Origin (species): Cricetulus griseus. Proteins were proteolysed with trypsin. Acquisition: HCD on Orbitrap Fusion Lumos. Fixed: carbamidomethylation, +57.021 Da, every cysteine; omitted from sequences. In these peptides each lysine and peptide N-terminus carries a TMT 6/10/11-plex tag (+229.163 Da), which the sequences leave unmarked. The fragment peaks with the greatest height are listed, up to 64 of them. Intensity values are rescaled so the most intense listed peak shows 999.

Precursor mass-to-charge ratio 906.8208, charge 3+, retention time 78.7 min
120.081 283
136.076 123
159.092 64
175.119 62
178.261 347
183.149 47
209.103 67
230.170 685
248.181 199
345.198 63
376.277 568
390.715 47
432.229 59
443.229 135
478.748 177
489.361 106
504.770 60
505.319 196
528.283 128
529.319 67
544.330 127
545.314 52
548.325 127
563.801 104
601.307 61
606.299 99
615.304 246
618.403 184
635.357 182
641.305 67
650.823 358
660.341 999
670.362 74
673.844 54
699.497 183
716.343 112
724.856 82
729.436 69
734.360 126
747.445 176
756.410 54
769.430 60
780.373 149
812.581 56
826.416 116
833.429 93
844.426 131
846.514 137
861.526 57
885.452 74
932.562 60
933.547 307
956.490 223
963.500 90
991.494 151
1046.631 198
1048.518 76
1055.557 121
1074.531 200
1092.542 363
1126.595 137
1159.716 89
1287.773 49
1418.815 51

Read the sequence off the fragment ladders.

The precursor has m/z 906.8208 and charge 3+, which gives a neutral mass of 2717.441 Da.

The y ladder begins at 19.018 (water plus a proton) and is read from the C-terminus:
y1 376.277: +357.259 = K(+229.16)
y2 505.319: +129.042 = E
y3 618.403: +113.084 = L/I
y4 747.445: +129.042 = E
y5 846.514: +99.069 = V
y6 933.547: +87.033 = S
y7 1046.631: +113.084 = L/I
y8 1159.716: +113.085 = L/I
y9 1287.773: +128.057 = Q
y10 1418.815: +131.042 = M
Subtracting the last y ion from MH+: 1299.63 = residues left unassigned

The b ladder begins at 1.007 (a proton) and is read from the N-terminus:
b1 345.198: +344.191 = D with the terminal +229.16
b2 432.229: +87.031 = S
b3 545.314: +113.085 = L/I
b4 660.341: +115.027 = D
b6 844.426: +184.085 = a gap that could be P + S
b7 991.494: +147.068 = F
b8 1092.542: +101.048 = T

Given the precursor mass, the b ion at 1092.542 and the y ion at 1418.815 break bonds that are 208.10 apart: a gap that could be A + H

Result: DSLD[184.085]FT[208.10]MQLLSVELEK, incomplete where a mass is shown. Leu and Ile weigh the same, so both are written L.

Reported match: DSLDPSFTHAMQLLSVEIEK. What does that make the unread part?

Gap 184.085 -> PS (184.085)
Gap 208.10 -> HA (208.096)
Whole peptide: calculated 2717.435 Da, measured 2717.441.

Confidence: 99%
Marked peaks: 660.341 -> b4+, 230.170 -> tag ion, 376.277 -> y1+, 1092.542 -> b8+, 650.823 -> b10++, 933.547 -> y6+, 120.081 -> F immonium, 615.304 -> b9++, 1074.531 -> b8-H2O+, 1046.631 -> y7+, 505.319 -> y2+, 618.403 -> y3+, 747.445 -> y4+, 991.494 -> b7+, 780.373 -> b12++, 846.514 -> y5+, 844.426 -> b6+, 826.416 -> b6-H2O+, 716.343 -> b11++, 606.299 -> b9-H2O++, 963.500 -> a7+, 1159.716 -> y8+, 729.436 -> y4-H2O+, 641.305 -> internal-PSFTHA, 209.103 -> internal-HA, 345.198 -> b1+, 432.229 -> b2+, 545.314 -> b3+, 1418.815 -> y10+, 1287.773 -> y9+